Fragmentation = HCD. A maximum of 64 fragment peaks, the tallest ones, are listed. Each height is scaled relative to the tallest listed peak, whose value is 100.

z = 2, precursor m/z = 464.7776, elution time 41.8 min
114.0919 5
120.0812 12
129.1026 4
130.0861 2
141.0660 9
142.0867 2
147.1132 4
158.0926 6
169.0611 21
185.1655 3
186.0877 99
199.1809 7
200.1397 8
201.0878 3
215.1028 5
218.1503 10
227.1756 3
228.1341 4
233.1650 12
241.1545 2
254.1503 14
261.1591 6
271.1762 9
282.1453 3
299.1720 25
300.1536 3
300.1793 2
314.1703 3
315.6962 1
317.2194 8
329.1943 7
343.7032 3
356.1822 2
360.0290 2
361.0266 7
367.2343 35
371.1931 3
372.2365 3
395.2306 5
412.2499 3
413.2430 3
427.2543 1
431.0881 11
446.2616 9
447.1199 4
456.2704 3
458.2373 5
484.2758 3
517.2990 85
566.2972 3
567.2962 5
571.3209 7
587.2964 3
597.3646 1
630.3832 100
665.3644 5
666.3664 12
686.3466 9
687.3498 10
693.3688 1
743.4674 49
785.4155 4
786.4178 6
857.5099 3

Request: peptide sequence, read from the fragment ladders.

The precursor, m/z 464.7776 with charge state 2+, has neutral mass 927.541 Da.

From the C-terminus, the y series, with water plus one proton (19.018) as its origin:
y1 147.1132: +128.0954 = K
y2 218.1503: +71.0371 = A
y3 317.2194: +99.0691 = V
y4 446.2616: +129.0422 = E
y5 517.2990: +71.0374 = A
y6 630.3832: +113.0842 = L/I
y7 743.4674: +113.0842 = L/I
y8 857.5099: +114.0425 = N
How far from the last y ion to MH+? 71.04 = A

With a proton (1.007) as the starting point, the b ladder from the N-terminus reads:
b2 186.0877: +185.0804 = maybe A + N, or G + Q; order not shown
b3 299.1720: +113.0843 = L/I

Matched peptide: ANIIAEVAK. Calculated mass: 927.539 Da. The mass differences alone cannot distinguish L from I.

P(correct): 99%
Assignments: 147.1132 -> y1, 218.1503 -> y2, 317.2194 -> y3, 446.2616 -> y4, 517.2990 -> y5, 630.3832 -> y6, 315.6962 -> y6++, 743.4674 -> y7, 372.2365 -> y7++, 857.5099 -> y8, 186.0877 -> b2, 299.1720 -> b3, 129.1026 -> y1-H2O, 130.0861 -> y1-NH3, 200.1397 -> y2-H2O, 169.0611 -> b2-NH3, 282.1453 -> b3-NH3, 395.2306 -> b4-NH3, 158.0926 -> a2, 271.1762 -> a3, 199.1809 -> II-CO internal, 201.0878 -> AE internal, 227.1756 -> II internal, 228.1341 -> NI internal, 300.1536 -> AEV internal, 314.1703 -> IAE internal, 371.1931 -> AEVA internal, 413.2430 -> IAEV internal, 427.2543 -> IIAE internal